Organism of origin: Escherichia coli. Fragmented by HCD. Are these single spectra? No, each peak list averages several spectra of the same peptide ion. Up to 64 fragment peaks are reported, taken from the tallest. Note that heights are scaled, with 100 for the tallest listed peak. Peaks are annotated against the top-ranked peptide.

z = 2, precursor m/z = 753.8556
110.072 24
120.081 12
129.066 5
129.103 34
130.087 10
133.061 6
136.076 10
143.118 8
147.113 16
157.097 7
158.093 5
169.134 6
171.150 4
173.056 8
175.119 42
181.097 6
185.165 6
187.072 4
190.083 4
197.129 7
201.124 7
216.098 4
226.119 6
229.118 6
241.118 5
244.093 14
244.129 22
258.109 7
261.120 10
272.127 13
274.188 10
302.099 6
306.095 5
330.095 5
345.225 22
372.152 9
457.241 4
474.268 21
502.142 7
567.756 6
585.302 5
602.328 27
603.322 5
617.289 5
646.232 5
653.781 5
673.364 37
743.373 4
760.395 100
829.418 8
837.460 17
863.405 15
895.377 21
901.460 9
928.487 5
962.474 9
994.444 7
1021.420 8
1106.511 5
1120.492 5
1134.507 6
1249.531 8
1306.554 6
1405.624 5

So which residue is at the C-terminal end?
It is arginine (R).

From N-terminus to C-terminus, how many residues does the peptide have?
Peptide length = 15 residues.

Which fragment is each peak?
175.119 → y1 +R
274.188 → y2 +V
345.225 → y3 +A
474.268 → y4 +E
602.328 → y5 +Q
673.364 → y6 +A
760.395 → y7 +S
863.405 → y8 +C
962.474 → y9 +V
158.093 → y1-NH3
457.241 → y4-NH3
585.302 → y5-NH3
743.373 → y7-NH3
129.103 → GV-CO internal
157.097 → GV internal
173.056 → DG internal
201.124 → LD-CO internal
229.118 → LD internal
258.109 → QE internal
272.127 → DGV internal
603.322 → y5 iso1

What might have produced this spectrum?
CGLDGVVCSAQEAVR
Conf.: almost certain

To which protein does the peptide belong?
Orotidine 5'-phosphate decarboxylase (pyrF, P08244), residues 161 to 175.

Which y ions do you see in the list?
y1, y2, y3, y4, y5, y6, y7, y8 and y9.